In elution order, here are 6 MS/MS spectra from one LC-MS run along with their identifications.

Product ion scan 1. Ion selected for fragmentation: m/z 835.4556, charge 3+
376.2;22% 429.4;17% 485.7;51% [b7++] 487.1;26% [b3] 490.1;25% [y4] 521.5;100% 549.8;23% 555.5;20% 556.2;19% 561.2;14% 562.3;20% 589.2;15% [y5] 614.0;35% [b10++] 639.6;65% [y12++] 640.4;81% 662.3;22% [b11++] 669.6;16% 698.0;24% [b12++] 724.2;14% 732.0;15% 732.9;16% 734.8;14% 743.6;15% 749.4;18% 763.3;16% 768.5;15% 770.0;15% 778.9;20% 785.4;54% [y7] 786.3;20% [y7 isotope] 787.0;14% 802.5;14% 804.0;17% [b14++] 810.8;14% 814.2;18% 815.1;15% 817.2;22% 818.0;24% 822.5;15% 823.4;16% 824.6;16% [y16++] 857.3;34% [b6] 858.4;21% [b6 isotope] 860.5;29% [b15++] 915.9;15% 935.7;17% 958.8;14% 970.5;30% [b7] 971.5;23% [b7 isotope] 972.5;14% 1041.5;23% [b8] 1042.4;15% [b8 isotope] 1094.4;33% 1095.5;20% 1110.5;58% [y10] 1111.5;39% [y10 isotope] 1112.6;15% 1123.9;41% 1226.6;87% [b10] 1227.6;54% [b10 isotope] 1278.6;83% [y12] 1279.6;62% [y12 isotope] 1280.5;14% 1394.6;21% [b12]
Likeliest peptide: [TMT6plex]-VGTLEQLAGQPAPDLPVVGEER [90%]
Theoretical neutral mass: 2503.3485 Da

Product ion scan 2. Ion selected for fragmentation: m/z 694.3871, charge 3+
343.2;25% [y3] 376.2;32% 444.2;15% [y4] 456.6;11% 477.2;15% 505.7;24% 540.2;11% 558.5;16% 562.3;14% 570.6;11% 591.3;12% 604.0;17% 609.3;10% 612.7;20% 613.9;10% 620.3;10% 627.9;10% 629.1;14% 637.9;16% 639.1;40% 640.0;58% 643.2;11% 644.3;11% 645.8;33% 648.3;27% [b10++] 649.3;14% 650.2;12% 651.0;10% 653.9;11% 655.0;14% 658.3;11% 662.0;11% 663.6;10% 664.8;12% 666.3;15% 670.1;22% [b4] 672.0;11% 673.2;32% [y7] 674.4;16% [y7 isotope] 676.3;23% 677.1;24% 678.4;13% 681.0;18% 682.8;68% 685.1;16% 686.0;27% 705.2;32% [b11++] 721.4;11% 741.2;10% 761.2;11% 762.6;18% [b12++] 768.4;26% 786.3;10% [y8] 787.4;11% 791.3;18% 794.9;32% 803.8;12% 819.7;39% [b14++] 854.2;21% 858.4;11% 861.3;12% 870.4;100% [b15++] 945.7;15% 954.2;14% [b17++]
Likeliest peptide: [TMT6plex]-EPDVQLVLTALDGGTPAR [90%]
Theoretical neutral mass: 2080.1367 Da

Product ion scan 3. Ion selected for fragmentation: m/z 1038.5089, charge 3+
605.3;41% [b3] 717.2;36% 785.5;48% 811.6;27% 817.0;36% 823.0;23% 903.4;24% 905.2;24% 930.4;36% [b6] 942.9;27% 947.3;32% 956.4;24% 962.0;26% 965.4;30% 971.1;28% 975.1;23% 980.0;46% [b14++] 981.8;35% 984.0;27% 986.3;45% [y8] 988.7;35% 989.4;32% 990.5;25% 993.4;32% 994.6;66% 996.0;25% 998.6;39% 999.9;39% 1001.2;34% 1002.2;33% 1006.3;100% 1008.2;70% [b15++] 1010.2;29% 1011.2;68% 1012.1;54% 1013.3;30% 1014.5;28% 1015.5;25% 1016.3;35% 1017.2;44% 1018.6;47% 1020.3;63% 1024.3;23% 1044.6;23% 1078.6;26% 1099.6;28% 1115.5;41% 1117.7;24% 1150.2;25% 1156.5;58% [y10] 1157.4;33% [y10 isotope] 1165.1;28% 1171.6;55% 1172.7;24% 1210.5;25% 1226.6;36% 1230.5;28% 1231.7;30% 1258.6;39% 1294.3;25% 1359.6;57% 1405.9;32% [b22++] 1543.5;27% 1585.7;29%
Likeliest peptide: [TMT6plex]-YLVPDLVQEYIEEHGLYSSESEER [90%]
Theoretical neutral mass: 3112.5080 Da

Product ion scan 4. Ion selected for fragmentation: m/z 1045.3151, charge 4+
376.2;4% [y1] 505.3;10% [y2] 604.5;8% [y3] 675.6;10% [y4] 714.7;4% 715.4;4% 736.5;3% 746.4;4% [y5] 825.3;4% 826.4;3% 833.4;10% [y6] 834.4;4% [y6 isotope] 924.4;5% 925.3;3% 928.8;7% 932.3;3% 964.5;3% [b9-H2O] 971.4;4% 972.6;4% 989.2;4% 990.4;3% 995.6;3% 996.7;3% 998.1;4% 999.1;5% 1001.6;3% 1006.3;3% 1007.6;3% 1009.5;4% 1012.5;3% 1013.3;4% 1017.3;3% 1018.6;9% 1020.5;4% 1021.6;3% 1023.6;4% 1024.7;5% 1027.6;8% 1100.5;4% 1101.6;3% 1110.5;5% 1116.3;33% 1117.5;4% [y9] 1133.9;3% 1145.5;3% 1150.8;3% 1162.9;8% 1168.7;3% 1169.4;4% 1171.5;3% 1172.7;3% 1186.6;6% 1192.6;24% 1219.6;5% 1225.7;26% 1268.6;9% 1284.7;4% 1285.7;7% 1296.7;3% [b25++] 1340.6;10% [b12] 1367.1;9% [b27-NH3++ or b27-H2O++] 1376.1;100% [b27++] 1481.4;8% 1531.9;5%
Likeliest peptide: [TMT6plex]-GLQGVGPGSNDETLLSAVASALHTSSAPITGQVSAAVEK[TMT6plex] [90%]
Theoretical neutral mass: 4177.2272 Da

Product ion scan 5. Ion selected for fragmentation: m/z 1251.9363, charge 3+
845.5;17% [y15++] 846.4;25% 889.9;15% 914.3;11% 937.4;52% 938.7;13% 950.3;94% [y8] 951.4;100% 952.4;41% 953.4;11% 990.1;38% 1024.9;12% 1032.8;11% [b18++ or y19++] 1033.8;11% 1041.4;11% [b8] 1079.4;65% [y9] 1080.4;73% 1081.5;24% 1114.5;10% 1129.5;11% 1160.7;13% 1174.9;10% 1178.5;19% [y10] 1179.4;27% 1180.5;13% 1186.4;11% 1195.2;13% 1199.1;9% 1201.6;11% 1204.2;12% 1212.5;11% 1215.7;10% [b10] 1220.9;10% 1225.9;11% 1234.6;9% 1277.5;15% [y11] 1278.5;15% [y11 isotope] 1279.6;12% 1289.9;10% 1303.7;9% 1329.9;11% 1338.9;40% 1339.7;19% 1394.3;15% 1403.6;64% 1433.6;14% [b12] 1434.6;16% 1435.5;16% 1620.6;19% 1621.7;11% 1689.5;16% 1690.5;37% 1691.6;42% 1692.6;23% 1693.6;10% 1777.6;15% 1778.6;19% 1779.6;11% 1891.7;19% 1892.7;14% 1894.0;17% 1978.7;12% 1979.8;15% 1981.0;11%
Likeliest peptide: [TMT6plex]-LPSSVAQESSSMWASLSSPDAEVVEPDFSSIER [90%]
Theoretical neutral mass: 3752.7930 Da

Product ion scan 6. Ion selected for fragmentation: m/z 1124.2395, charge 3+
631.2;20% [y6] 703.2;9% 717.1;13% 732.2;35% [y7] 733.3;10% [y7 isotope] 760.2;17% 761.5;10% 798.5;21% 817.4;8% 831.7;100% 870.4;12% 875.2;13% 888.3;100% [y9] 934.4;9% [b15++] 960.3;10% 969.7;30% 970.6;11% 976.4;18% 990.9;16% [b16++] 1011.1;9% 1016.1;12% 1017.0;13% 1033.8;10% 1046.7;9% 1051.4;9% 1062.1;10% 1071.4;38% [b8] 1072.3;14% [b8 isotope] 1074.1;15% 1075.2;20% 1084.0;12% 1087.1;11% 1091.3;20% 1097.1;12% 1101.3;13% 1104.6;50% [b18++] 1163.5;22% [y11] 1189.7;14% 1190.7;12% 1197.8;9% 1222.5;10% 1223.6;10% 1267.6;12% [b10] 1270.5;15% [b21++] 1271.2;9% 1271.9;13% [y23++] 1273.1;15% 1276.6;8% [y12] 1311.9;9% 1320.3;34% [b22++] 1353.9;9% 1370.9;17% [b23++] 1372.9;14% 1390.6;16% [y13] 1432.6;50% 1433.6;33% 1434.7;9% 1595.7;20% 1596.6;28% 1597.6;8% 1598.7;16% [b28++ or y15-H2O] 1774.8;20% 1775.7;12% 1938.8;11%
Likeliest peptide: [TMT6plex]-SNPEATNQPVTEQEILNIFQGVTGGDNLR [90%]
Theoretical neutral mass: 3369.7004 Da

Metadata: Source species: Sus scrofa domesticus. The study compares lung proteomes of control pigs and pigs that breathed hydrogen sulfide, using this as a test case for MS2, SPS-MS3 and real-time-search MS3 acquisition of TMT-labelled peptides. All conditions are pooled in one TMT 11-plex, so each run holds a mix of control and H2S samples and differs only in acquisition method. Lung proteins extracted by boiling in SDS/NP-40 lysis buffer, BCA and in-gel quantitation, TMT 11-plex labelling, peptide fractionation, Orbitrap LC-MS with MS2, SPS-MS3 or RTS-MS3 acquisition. Conditions of this sample: material: lung tissue; tmt mix: control and hydrogen sulfide inhalation lung samples; fraction: fraction 4. Enzymatic digestion was performed using trypsin. Spectra were acquired by CID fragmentation; the instrument was Orbitrap Fusion Lumos. The fragment scans are low resolution (about ±0.5 m/z).